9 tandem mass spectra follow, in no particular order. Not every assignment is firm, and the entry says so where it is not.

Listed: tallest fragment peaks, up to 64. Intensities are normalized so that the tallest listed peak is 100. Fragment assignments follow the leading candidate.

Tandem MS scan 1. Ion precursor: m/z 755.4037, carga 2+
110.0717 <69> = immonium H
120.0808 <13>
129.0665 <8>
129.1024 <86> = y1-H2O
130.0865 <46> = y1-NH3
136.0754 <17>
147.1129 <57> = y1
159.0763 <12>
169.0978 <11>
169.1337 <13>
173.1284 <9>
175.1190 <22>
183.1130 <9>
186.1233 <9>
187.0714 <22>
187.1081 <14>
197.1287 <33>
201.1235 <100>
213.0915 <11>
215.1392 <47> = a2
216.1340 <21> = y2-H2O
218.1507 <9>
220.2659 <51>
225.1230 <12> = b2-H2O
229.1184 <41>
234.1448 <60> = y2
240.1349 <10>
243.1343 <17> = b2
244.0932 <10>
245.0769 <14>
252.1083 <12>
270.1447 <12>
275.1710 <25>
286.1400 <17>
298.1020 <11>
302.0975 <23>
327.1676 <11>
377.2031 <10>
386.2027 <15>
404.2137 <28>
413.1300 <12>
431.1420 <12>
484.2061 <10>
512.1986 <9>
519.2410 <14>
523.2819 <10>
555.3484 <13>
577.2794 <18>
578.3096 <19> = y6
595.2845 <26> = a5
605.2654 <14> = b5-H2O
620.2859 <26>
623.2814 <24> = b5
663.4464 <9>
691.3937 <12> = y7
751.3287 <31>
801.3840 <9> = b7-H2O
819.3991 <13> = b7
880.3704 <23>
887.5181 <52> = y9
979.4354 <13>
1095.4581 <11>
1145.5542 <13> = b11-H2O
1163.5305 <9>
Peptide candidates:
1) EIENHPVISGSISK (0.90)

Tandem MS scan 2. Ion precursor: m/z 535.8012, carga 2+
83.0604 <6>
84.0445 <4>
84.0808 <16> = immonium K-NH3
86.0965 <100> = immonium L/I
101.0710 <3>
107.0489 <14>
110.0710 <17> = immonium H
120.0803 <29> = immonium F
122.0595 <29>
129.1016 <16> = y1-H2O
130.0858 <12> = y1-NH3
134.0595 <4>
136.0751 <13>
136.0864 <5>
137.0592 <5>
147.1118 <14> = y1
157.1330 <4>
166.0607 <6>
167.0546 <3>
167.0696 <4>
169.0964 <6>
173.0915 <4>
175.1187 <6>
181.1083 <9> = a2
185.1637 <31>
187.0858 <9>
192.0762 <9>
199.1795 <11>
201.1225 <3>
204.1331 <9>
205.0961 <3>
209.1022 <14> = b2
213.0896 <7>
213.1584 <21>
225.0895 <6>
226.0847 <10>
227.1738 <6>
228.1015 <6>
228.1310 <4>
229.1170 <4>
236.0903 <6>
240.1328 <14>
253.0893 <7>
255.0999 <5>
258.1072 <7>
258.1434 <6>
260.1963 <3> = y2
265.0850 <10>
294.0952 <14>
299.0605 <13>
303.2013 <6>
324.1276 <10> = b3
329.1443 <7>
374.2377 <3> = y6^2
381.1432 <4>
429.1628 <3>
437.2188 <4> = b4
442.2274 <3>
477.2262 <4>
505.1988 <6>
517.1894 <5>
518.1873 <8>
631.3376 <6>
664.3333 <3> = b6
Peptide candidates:
1) AHDLLNFIK (0.99)

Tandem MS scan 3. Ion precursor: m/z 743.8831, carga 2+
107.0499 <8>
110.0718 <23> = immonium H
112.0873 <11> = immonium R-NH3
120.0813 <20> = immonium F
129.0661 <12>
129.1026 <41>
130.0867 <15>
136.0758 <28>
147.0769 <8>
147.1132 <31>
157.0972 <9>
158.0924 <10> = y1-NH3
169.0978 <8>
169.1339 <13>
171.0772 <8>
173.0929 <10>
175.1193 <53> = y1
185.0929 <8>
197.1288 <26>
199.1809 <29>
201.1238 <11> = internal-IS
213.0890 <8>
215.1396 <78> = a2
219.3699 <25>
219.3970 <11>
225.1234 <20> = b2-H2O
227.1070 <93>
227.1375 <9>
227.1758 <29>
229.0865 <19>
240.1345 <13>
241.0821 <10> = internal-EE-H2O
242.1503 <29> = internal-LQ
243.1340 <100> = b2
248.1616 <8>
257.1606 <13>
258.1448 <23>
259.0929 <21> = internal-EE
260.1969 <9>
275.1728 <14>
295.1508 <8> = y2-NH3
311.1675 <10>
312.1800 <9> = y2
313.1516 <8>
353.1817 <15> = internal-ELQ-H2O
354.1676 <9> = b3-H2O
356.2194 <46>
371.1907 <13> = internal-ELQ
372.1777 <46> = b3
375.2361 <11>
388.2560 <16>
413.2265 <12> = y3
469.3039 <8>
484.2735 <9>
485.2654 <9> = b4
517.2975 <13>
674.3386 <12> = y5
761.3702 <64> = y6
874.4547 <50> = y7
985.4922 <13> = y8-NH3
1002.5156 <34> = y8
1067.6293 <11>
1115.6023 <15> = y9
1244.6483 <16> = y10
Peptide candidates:
1) LEELQISNFTHR (0.99)

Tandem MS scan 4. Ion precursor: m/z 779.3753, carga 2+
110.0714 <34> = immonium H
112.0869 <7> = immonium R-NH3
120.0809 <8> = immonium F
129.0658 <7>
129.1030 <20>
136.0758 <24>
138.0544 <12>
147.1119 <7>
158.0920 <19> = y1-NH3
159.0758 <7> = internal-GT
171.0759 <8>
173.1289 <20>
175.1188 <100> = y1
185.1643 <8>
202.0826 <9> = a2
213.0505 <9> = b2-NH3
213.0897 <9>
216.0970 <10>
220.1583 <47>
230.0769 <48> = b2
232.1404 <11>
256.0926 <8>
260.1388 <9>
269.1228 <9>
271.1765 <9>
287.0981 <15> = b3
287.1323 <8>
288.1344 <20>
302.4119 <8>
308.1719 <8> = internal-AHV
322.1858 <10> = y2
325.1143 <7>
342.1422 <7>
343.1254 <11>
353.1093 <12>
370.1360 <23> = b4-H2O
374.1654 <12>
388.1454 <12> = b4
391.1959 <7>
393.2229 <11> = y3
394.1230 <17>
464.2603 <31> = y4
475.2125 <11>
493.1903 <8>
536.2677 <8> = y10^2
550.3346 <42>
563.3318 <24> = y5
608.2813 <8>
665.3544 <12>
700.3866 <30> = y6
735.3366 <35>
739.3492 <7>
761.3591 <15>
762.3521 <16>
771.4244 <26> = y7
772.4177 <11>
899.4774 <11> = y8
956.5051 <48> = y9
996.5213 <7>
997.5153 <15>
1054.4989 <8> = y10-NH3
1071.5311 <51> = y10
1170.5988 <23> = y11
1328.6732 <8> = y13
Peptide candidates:
1) NDGTVDGQAHVAAFR (0.99)

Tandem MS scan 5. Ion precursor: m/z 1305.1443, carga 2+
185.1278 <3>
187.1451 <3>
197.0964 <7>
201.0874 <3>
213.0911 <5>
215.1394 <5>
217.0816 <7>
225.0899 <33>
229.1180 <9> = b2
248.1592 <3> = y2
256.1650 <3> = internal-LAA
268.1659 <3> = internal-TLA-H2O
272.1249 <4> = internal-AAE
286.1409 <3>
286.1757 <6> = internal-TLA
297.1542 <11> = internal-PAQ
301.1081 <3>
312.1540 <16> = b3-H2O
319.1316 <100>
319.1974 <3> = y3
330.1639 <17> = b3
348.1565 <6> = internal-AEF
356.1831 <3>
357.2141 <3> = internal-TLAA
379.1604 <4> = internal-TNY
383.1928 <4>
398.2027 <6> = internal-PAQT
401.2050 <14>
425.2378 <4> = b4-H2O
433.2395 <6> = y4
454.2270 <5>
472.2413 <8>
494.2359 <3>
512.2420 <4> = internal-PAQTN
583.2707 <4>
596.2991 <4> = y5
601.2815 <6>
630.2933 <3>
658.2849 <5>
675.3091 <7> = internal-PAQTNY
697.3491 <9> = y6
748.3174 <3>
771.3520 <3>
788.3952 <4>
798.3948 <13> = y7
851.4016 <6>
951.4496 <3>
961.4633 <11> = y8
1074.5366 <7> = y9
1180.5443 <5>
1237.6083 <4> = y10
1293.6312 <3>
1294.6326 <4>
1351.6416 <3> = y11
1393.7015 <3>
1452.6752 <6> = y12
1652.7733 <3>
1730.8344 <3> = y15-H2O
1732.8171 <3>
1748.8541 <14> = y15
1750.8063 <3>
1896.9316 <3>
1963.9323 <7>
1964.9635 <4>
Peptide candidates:
1) IDTLAAEFPAQTNYLYTTYNATK (0.99)

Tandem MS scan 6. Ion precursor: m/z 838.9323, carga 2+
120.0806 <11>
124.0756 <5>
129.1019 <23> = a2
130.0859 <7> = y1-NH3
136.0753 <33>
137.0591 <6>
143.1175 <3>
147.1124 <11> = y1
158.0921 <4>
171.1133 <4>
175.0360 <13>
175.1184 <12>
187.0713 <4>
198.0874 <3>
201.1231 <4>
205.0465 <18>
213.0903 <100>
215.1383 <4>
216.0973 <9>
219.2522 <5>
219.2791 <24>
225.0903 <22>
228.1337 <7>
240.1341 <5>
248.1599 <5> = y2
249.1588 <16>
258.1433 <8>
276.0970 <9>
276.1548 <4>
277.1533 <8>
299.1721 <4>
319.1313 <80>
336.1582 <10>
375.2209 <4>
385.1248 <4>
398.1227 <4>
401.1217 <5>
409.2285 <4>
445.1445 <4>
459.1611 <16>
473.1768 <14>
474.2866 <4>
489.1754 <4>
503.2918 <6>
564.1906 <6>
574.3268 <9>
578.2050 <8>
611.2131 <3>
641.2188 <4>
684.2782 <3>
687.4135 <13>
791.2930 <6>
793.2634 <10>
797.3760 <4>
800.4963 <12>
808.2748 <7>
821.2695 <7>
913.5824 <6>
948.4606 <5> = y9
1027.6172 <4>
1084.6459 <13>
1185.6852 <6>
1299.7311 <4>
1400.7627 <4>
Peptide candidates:
1) VGIQSMLNSGEEAITK (0.60)
2) KYNLDYYLEVVEK as its M+1 isotope (0.20)
The evidence is split between these peptides.

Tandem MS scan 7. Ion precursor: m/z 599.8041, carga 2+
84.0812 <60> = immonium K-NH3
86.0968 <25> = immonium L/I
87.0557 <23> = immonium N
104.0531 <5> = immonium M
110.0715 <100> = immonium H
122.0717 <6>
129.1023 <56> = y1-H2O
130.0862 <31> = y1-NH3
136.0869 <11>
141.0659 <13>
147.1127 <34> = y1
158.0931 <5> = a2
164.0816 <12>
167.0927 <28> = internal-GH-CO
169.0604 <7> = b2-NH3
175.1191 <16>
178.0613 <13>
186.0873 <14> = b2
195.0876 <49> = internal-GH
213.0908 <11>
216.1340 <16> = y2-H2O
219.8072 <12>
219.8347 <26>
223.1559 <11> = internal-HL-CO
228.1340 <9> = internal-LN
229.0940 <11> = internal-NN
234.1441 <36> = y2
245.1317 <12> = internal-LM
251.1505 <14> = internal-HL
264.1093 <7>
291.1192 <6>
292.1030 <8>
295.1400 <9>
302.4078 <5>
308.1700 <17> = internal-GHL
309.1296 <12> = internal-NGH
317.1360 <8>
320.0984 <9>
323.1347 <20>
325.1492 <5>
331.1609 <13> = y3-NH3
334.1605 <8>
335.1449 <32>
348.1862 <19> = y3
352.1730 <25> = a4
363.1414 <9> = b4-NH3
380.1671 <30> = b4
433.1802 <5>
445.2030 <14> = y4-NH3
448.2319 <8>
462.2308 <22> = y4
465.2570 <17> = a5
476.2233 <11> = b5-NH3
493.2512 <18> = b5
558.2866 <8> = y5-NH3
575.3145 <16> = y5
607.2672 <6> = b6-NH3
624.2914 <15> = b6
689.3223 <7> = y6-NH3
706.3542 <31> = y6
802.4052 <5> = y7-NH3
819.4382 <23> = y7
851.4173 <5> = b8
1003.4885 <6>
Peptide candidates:
1) ANGHLMLNNSK (0.99)

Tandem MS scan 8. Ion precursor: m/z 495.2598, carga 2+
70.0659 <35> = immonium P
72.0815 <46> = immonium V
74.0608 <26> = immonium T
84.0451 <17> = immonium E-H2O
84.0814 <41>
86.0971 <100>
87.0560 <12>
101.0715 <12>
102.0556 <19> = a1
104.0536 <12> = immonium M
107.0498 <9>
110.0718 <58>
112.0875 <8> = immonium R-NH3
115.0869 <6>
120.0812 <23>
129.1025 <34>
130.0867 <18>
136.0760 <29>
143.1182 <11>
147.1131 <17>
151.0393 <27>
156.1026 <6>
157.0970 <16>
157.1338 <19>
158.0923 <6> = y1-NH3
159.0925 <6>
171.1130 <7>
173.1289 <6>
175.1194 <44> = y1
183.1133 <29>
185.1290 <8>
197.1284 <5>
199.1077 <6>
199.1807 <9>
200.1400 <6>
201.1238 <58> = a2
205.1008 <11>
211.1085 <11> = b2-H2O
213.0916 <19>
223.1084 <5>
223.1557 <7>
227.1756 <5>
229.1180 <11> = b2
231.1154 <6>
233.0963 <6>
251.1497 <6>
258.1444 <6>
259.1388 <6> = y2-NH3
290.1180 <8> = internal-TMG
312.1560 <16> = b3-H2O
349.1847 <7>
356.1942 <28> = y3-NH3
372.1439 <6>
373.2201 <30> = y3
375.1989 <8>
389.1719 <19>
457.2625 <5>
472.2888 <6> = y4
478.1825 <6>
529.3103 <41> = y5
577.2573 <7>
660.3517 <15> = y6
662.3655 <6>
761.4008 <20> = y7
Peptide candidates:
1) EVTMGVPTR (0.99)

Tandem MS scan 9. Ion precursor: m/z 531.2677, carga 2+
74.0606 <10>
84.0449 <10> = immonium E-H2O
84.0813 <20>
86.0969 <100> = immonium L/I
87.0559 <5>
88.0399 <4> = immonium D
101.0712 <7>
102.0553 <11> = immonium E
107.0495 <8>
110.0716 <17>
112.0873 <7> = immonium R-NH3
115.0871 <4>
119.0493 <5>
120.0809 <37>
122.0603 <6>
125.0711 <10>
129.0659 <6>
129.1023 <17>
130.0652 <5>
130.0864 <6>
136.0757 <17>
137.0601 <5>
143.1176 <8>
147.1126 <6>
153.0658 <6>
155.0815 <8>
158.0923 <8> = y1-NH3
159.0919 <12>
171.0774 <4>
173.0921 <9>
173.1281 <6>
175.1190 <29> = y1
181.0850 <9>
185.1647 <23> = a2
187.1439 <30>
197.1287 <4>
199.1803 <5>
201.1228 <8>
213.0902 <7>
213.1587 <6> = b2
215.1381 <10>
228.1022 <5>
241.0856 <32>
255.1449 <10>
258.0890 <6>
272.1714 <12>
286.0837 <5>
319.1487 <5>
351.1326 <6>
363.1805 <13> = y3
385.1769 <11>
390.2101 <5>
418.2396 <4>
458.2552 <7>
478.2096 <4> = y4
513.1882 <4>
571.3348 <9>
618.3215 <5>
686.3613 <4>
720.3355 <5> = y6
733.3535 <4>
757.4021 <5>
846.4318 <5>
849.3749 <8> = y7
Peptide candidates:
1) LVELEDMGR (0.99)

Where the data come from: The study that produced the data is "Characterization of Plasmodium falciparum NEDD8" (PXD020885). Material from Saccharomyces cerevisiae was analysed. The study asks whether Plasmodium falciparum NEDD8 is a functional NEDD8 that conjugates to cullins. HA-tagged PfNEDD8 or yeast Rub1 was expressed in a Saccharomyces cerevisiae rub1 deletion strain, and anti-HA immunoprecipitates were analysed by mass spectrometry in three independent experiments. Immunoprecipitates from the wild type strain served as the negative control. Sample details: strain: BY4741; material: anti-HA immunoprecipitate of cell lysate; genotype: rub1 deletion expressing HA-tagged P. falciparum NEDD8; treatment: anti-HA immunoprecipitation; medium: YPD; extract: in-gel tryptic digest. Protease: trypsin. Which instrument and fragmentation? Q Exactive HF and HCD.